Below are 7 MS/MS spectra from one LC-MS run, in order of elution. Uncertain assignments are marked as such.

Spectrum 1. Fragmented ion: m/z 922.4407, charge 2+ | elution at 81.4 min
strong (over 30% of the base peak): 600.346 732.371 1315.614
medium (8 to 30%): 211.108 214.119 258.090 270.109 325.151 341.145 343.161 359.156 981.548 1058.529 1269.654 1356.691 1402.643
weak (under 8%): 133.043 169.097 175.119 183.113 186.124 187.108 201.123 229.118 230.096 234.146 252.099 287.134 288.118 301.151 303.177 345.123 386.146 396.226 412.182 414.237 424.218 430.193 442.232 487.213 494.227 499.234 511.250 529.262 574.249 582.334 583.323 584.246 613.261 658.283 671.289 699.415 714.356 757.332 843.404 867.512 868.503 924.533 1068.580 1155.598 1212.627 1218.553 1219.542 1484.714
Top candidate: [Carbamyl]-ASSAQSGGSSGGPAVPTVQR
Est. probability: 0.90
Precursor error: -8.2 ppm
Labelled peaks: y1 = 175.12 | int(SAQ) = 287.13 | y2 = 303.18 | y5-H2O = 582.33 | y5-NH3 = 583.32 | y5 = 600.35 | y6 = 699.42 | y8 = 867.51 | y9 = 924.53 | y10 = 981.55 | y11 = 1068.58 | y13 = 1212.63 | y14 = 1269.65 | y15 = 1356.69

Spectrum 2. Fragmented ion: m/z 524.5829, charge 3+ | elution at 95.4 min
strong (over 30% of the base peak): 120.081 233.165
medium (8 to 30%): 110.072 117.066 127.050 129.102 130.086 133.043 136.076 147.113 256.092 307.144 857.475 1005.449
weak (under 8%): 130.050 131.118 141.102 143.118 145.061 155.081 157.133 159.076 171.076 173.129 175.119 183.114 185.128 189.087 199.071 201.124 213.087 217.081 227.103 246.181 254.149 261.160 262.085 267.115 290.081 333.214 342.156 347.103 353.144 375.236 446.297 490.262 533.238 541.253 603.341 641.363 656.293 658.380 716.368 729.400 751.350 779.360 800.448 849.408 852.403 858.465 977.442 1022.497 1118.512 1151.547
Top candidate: FLC[Carbamidomethyl]EGLRYPEC[Carbamidomethyl]K
Est. probability: 0.99
Precursor error: -0.2 ppm
Labelled peaks: imm(F) = 120.08 | y1-H2O = 129.10 | y1-NH3 = 130.09 | imm(C(cam)) = 133.04 | imm(Y) = 136.08 | y1 = 147.11 | int(PE) = 227.10 | a2 = 233.17 | b2 = 261.16 | int(C[Carbamidomethyl]E-CO) = 262.09 | int(C[Carbamidomethyl]E) = 290.08 | y2 = 307.14 | int(C[Carbamidomethyl]EG) = 347.10 | y4 = 533.24 | y10^2+ = 656.29 | y6 = 852.40 | y8 = 1022.50 | y9 = 1151.55

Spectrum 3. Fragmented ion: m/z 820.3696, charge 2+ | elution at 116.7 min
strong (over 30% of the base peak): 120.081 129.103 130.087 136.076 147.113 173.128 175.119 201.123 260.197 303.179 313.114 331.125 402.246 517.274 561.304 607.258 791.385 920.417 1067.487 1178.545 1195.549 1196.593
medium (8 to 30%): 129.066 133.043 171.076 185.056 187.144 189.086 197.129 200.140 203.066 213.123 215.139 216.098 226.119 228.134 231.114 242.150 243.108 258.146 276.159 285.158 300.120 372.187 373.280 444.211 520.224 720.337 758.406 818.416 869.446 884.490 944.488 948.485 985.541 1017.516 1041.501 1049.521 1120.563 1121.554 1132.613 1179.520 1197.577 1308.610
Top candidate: DSQLQFEAISDEEK via the M+1 peak
Est. probability: 0.80
Alternative assignments: DSQLQ[Deamidated]FEAISDEEK (confidence 0.10)
Labelled peaks under the best match: imm(F) = 120.08 | y1-H2O = 129.10 | y1-NH3 = 130.09 | y1 = 147.11 | int(IS-CO) = 173.13 | b2-H2O = 185.06 | int(IS) = 201.12 | b2 = 203.07 | int(SQ) = 216.10 | int(QL) = 242.15 | y2-H2O = 258.15 | y2 = 276.16 | b3-H2O = 313.11 | b3 = 331.13 | b4 = 444.21 | int(QLQF) = 517.27 | y4 = 520.22 | y5 = 607.26 | y6 = 720.34 | y7 = 791.39 | y8 = 920.42 | y9 = 1067.49 | y10 = 1195.55

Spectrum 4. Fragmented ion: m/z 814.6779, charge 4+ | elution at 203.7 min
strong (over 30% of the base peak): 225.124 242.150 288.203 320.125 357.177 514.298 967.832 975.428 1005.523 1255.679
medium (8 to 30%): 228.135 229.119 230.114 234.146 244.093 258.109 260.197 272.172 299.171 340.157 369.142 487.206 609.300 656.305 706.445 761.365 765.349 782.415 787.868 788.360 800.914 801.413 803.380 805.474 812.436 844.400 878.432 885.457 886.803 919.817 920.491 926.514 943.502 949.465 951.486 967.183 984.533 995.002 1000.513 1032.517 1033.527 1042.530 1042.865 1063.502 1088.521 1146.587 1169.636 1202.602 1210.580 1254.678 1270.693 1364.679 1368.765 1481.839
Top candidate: LQDAAVVRPGFLSTAEEETLSRELEPELR
Est. probability: 0.90
Precursor error: +1.3 ppm
Labelled peaks: b2-NH3 = 225.12 | b2 = 242.15 | int(QD) = 244.09 | int(DAA) = 258.11 | y2 = 288.20 | b3-NH3 = 340.16 | b3 = 357.18 | y4 = 514.30 | y13^2+ = 800.91 | y13^2+ M+1 = 801.41 | y7 = 885.46 | y23^3+ = 886.80 | y24^3+ = 919.82 | y25^3+ = 943.50 | y16^2+ = 951.49 | y26^3+ = 967.18 | y17^2+ = 995.00 | y27^3+ = 1005.52 | y18-H2O^2+ = 1042.53
Probable second peptide in the scan: GFDVFNALDLM[Oxidation]ENK, charge 2, m/z 814.89; its peaks: b3 = 320.13 | y6 = 765.35 | y7 = 878.43 | y8 = 949.47 | y10 = 1210.58

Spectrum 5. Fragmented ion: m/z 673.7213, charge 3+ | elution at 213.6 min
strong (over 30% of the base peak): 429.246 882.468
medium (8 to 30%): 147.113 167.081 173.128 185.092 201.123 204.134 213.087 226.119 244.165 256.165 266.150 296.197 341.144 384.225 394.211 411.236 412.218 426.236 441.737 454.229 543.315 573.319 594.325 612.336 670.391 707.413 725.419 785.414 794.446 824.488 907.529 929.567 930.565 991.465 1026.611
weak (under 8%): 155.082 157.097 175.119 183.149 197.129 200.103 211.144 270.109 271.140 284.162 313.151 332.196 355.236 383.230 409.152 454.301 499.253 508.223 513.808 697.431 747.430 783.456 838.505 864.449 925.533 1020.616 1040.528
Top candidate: LSIPGTGVSLLVPN[Deamidated]GAIPQGK
Est. probability: 0.99
Precursor error: +0.4 ppm
Labelled peaks: y1 = 147.11 | int(PG) = 155.08 | int(GV) = 157.10 | a2 = 173.13 | int(IP-CO) = 183.15 | int(PN[Deamidated]-CO) = 185.09 | int(VP) = 197.13 | b2 = 201.12 | y2 = 204.13 | int(IP) = 211.14 | int(PN[Deamidated]) = 213.09 | int(PQ) = 226.12 | int(PN[Deamidated]G) = 270.11 | b3-H2O = 296.20 | int(PGTG) = 313.15 | y3 = 332.20 | int(PN[Deamidated]GA) = 341.14 | y4-H2O = 411.24 | y4-NH3 = 412.22 | y4 = 429.25 | y9^2+ = 441.74 | int(PN[Deamidated]GAI) = 454.23 | int(PGTGVS) = 499.25 | y7 = 670.39 | b8-H2O = 707.41 | b8 = 725.42 | y8 = 785.41 | b9-H2O = 794.45 | y9 = 882.47 | b10-H2O = 907.53 | b10 = 925.53 | b11-H2O = 1020.62

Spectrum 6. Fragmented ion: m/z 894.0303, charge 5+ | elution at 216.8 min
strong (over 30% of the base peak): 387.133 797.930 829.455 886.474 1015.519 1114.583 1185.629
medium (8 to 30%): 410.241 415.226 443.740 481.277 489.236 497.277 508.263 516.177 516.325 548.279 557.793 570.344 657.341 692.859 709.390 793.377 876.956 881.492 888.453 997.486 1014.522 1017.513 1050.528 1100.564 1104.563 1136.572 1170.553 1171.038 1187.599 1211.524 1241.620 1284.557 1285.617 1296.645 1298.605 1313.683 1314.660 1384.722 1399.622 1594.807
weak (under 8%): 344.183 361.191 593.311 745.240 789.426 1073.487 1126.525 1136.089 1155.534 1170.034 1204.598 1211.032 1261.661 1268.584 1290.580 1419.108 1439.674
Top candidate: EM[Oxidation]QENDASMRDVVFNYLHATAFQGTPLAQAVEGPSENVRK
Est. probability: 0.90
Precursor error: +1.9 ppm
Labelled peaks: b3-H2O = 387.13 | int(PLAQ) = 410.24 | y7^2+ = 415.23 | y8^2+ = 443.74 | int(PLAQA) = 481.28 | y9^2+ = 508.26 | b4-H2O = 516.18 | y4 = 516.33 | y10^2+ = 557.79 | y11^2+ = 593.31 | y12^2+ = 657.34 | y13^2+ = 692.86 | b6-H2O = 745.24 | y15-NH3^2+ = 789.43 | y15^2+ = 797.93 | y7 = 829.46 | y17^2+ = 876.96 | y8 = 886.47 | y19^2+ = 1014.52 | y9 = 1015.52 | y21^2+ = 1100.56 | y10 = 1114.58 | y22^2+ = 1136.09 | y11 = 1185.63 | y23^2+ = 1204.60 | b21-H2O^2+ = 1211.03 | b21-NH3^2+ = 1211.52 | b22-H2O^2+ = 1284.56 | y12-NH3 = 1296.65 | y12 = 1313.68 | y13 = 1384.72

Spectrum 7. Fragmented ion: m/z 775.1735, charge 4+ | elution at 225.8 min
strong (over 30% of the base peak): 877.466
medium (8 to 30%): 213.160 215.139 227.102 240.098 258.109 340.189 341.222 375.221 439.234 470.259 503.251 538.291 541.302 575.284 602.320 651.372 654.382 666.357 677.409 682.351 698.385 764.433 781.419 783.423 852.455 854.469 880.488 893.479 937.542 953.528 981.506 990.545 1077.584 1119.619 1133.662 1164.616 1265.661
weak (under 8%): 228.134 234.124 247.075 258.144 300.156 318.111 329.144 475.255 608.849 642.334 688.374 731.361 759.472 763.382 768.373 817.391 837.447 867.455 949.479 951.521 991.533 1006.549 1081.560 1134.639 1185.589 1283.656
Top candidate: LVQEALEAVPRGEIEVVTSSLPELYVEK
Est. probability: 0.99
Precursor error: +1.8 ppm
Labelled peaks: b2 = 213.16 | int(PE) = 227.10 | int(VQ) = 228.13 | int(QE-H2O) = 240.10 | int(QE) = 258.11 | y2-H2O = 258.14 | int(EAV) = 300.16 | int(QEA) = 329.14 | int(LPE) = 340.19 | b3 = 341.22 | y3 = 375.22 | y7^2+ = 439.23 | b4 = 470.26 | int(PELY) = 503.25 | y4 = 538.29 | b5 = 541.30 | int(PELYV) = 602.32 | y5 = 651.37 | b6 = 654.38 | int(PRGEIE) = 682.35 | b13-NH3^2+ = 688.37 | int(PELYVE) = 731.36 | y6-NH3 = 763.38 | b7 = 783.42 | b8 = 854.47 | y7 = 877.47 | b9 = 953.53 | y8 = 990.55 | y9 = 1077.58 | y10 = 1164.62 | y11 = 1265.66

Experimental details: The biological material was derived from Homo sapiens. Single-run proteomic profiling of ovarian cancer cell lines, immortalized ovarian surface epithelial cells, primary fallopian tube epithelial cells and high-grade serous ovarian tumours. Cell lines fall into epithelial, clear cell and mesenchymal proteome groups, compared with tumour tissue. Conditions of this sample: material: cell line; strain: COV318. Digestion: trypsin. Spectra were acquired by HCD fragmentation.